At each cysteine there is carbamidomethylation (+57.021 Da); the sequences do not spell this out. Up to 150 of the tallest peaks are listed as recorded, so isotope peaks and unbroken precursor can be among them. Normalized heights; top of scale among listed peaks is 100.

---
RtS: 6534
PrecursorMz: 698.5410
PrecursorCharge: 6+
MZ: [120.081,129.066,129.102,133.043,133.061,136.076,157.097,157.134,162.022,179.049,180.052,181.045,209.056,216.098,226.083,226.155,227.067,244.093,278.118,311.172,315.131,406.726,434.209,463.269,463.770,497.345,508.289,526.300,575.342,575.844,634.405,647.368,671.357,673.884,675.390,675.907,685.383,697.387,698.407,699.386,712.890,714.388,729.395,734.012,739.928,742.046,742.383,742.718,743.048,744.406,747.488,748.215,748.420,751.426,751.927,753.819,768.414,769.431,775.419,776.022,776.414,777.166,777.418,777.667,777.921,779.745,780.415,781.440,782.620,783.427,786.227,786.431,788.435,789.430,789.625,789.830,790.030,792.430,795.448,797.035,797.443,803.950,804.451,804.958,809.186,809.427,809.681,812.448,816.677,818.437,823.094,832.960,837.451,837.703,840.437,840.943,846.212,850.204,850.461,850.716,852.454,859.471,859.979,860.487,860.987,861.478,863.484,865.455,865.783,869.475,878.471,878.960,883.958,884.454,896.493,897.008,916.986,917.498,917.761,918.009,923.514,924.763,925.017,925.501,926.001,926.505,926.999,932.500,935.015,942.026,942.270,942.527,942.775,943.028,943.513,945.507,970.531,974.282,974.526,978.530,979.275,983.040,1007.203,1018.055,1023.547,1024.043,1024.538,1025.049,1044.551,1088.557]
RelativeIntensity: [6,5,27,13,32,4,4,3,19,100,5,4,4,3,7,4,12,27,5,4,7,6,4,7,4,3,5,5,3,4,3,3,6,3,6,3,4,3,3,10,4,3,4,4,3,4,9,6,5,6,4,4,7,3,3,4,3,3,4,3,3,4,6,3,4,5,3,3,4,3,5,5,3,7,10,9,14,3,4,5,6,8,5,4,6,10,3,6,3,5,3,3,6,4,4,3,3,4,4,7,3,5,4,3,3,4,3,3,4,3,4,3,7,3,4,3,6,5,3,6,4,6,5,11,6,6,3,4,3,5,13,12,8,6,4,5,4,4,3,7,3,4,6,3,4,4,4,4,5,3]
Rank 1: DQALELRKYFKSLGAEIAEEKSPKGIEDDLHKIVGVC
Conf.: 90%
Close rivals: none found
PTMs: only the fixed ones
Theoretical neutral mass: 4185.1780 Da
Precursor error: +5.8 ppm
Matched intensity: 36%
Cleavages seen: 13 of 36
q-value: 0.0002
Protein: Eukaryotic translation initiation factor 3 subunit M (LOC113508254, A0A7E5X1G5)
Protein positions: 14-50
Protein's organism: Trichoplusia ni
Peak annotations: immonium F = 120.08, immonium C(cam) = 133.04, immonium Y = 136.08, y1 = 179.05, y1 M+1 = 180.05, a2 = 216.10, b2-H2O = 226.08, b2-NH3 = 227.07, b2 = 244.09, y2 = 278.12, b3 = 315.13, y7 2+ = 406.73, y4 = 434.21, y8 2+ = 463.27, y8 2+ M+1 = 463.77, y6 = 675.39, y20 3+ = 742.05, y20 3+ M+1 = 742.38, y20 3+ M+2 = 742.72, y20 3+ M+3 = 743.05, y21 3+ = 779.75, b13-NH3 2+ = 788.44, b7-NH3 = 809.43, y7 = 812.45, y15 2+ = 840.44, y15 2+ M+1 = 840.94, b15-NH3 2+ = 852.45, y24 3+ = 865.46, y24 3+ M+1 = 865.78, y16 2+ = 883.96, y16 2+ M+1 = 884.45, b16-NH3 2+ = 916.99, b16 2+ = 925.50, b16 2+ M+1 = 926.00, b16 2+ M+2 = 926.51, b16 2+ M+3 = 927.00, y9-NH3 = 1023.55

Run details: The origin of the sample is Trichoplusia ni. Experimental condition: strain: High Five cells; material: purified recombinant human UBR4/KCMF1/CALM1 complex with copurified insect proteins; extract: HisTrap affinity and size-exclusion purification. Digestion protease: Asp-N. Precursors were fragmented using HCD; instrument: Orbitrap Exploris 480.